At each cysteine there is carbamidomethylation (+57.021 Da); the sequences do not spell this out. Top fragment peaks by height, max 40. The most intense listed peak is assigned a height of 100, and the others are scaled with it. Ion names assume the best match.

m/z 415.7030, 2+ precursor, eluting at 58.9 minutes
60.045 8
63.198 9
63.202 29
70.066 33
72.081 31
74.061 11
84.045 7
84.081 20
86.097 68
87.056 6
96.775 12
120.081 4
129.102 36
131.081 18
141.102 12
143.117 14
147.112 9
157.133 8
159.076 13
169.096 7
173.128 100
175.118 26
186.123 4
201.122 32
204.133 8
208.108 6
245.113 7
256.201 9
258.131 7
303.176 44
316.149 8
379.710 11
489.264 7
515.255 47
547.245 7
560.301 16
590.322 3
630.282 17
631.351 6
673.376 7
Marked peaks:
y1 +R: 175.118
y2 +Q: 303.176
y4 +PD: 515.255
y4(2+): 258.131
y5 +D: 630.282
b2 +SL: 201.122
b3 +D: 316.149
a1: 60.045
a2: 173.128
immonium P: 70.066
immonium Q-17: 84.045
immonium L/I: 86.097
Matches:
  SLDPDQR	0.95
Modified residues: none | Elemental formula: C33H55N11O14 | Calculated monoisotopic mass: 829.3930 Da | Precursor mass error: -1.9 ppm | Share of listed intensity explained: 55% | Backbone bonds with an ion: 4 of 6 | Neutral mass: 829.391 Da | Residues the ladder does not order: S1-L2, P4-D5

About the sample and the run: The sample: organism: Synechococcus; treatment: cyanophage infection. Protease for the digest: trypsin. MS instrument: Q Exactive | fragmentation: HCD.